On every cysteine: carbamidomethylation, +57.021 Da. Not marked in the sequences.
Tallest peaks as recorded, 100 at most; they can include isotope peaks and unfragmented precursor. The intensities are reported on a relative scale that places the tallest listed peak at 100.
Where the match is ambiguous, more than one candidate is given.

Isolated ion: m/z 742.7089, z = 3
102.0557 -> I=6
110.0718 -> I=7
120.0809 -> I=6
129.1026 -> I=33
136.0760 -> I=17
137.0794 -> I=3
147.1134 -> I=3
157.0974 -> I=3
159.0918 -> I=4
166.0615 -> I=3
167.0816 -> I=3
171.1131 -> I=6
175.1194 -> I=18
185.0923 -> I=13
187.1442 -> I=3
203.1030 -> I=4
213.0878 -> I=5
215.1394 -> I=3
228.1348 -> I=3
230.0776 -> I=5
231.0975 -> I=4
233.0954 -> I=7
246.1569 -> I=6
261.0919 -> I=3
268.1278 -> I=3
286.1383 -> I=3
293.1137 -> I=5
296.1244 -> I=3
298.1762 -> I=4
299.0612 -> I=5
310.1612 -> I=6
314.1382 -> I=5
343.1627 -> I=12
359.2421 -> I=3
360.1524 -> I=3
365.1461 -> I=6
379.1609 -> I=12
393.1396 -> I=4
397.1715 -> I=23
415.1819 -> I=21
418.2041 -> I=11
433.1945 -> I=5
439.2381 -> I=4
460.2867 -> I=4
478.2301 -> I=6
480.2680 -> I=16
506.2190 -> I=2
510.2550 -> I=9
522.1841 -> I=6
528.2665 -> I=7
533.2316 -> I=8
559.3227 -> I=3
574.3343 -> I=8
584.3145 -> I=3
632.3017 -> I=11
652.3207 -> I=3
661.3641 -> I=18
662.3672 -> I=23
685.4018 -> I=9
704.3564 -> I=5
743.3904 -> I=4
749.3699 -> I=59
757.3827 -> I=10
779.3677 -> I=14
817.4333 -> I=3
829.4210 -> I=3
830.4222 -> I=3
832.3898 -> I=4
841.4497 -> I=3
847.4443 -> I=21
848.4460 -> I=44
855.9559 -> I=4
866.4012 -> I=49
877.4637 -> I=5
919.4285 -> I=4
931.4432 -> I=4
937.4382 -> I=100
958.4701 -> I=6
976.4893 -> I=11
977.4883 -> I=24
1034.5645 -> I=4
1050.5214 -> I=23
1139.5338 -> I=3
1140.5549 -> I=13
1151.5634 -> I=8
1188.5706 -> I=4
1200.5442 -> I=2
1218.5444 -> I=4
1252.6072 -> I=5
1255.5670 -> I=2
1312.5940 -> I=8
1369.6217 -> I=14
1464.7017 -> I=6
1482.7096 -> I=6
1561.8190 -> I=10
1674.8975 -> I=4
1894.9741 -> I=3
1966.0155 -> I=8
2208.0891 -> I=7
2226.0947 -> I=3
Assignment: EMAGYLHSVFTIKPGDAPHR (confidence 90%)
Modified residues: none; Formula: C100H152N28O28S; Calculated mass: 2225.1052 Da; Error: -0.1 ppm; Protein: 60S ribosomal protein L6, putative (Tb10.26.0560, Q389K1); Location: 170-189; Taxon: Trypanosoma brucei; Precursor neutral mass: 2225.105 Da
Marked peaks: 102.06 (a1) | 110.07 (imm H) | 120.08 (imm F) | 136.08 (imm Y) | 137.08 (imm Y M+1) | 175.12 (y1) | 233.10 (a2) | 261.09 (b2) | 439.24 (y8^2+) | 480.27 (y4) | 652.32 (y6) | 749.37 (y7) | 877.46 (y8) | 1218.54 (b11-H2O) | 1561.82 (y14) | 1674.90 (y15) | 1894.97 (y17) | 1966.02 (y18)

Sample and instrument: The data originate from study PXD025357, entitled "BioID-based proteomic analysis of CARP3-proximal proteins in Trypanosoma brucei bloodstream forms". Sample source (organism): Trypanosoma brucei. The sample: material: cells; time: bloodstream form. enzyme=trypsin. Data were collected on Q Exactive. The peak lists were processed by MaxQuant, which moves fragments of known charge to their 1+ m/z.